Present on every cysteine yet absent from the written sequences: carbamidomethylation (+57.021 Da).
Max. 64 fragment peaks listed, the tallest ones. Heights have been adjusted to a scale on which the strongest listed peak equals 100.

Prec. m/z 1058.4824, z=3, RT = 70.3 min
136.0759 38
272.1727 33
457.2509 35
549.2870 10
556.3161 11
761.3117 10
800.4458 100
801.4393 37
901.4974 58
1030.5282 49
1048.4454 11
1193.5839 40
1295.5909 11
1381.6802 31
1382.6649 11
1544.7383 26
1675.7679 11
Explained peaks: {"y2": 272.1727, "y4": 457.2509, "y5": 556.3161, "y7": 800.4458, "y8": 901.4974, "y9": 1030.5282, "y10": 1193.5839, "y12": 1381.6802, "y13": 1544.7383, "y14": 1675.7679, "b7": 761.3117, "b10-H2O": 1048.4454, "immonium Y": 136.0759}
Proposed peptides: {"IDTCAAEFASPTAYMYSTYETPFVGQPR": 0.90}
Modifications: only the fixed ones | Elemental formula: C142H205N33O46S2 | Theoretical neutral mass: 3172.4158 Da | Bonds covered: 11 of 27 | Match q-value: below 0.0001 | Stretches of unproven order: I1-E7, F8-Y14, S17-T18, P22-F23, G25-Q26, P27-R28

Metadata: The specimen is from Brucella abortus. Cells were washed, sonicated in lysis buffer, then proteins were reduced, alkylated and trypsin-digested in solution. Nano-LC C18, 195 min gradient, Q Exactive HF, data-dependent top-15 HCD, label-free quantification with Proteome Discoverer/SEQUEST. Sample conditions: strain: 104-M; material: cells. Cleavage enzyme: trypsin.